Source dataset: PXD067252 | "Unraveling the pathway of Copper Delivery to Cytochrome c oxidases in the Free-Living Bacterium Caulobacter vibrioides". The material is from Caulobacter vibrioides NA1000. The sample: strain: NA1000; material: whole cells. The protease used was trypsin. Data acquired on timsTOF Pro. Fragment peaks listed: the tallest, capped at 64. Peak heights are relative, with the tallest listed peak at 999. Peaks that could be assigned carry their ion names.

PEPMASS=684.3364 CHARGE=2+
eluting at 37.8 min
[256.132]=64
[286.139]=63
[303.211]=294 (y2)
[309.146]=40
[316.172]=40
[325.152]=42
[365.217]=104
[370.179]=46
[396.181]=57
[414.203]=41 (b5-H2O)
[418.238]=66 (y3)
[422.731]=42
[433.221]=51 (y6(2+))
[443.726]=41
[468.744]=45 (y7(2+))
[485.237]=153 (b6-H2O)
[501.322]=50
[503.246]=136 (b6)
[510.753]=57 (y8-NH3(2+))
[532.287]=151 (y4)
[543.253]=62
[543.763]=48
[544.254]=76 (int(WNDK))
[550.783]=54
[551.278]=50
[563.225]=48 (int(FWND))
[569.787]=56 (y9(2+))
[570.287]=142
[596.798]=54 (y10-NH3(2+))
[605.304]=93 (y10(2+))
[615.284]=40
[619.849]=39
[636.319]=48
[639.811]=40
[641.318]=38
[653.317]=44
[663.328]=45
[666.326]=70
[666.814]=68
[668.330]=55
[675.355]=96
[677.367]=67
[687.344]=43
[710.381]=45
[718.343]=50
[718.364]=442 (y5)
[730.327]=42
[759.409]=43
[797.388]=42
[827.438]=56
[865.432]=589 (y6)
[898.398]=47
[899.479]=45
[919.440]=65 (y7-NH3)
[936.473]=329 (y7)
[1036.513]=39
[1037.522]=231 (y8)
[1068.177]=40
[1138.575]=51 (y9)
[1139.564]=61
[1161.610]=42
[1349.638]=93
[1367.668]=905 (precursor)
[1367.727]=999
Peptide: SAATTAFWNDKR
Certainty: 99%
Elemental formula: C60H90N18O19; Precursor error: -3.4 ppm; Share of listed intensity explained: 55%; Backbone bonds with an ion: 9 of 11; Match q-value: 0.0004; Taxon: Caulobacter vibrioides; Termini: one end was not made by the enzyme